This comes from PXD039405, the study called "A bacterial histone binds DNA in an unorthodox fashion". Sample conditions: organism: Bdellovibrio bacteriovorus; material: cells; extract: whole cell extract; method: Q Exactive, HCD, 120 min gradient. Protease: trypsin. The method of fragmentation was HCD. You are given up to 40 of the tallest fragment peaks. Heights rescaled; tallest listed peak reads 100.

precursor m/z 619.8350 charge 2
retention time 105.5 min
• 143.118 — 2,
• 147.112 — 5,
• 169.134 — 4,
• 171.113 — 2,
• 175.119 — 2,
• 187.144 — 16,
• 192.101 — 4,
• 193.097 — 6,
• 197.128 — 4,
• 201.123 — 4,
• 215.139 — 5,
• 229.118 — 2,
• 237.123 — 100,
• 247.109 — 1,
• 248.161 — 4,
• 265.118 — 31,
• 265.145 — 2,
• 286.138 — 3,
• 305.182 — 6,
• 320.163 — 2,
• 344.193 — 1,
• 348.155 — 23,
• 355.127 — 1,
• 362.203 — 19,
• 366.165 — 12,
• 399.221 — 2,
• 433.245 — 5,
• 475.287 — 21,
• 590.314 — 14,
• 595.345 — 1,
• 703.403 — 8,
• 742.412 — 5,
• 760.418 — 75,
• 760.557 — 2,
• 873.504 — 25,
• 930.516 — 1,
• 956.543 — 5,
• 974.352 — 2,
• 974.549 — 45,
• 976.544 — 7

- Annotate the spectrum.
  y1: 147.112
y2: 248.161
y3: 305.182
y4: 362.203
y5: 475.287
y6: 590.314
y7: 703.403
y8: 760.418
y9: 873.504
y10: 974.549
b2: 265.118
b3: 366.165
y4-H2O: 344.193
y8-H2O: 742.412
y10-H2O: 956.543
b2-H2O: 247.109
b3-H2O: 348.155
a2: 237.123
int IG-CO: 143.118
int IG: 171.113
int TI-CO: 187.144
int TI-H2O: 197.128
int LD-CO: 201.123
int TI: 215.139
int LD: 229.118
int GLD: 286.138
int IGLD: 399.221

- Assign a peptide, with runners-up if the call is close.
  * TYTIGLDLGGTK (confidence 0.99)

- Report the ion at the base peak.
  Ion: a2. m/z: 237.123. Corresponds to the first 2 residues (TY), charge 1+, minus CO.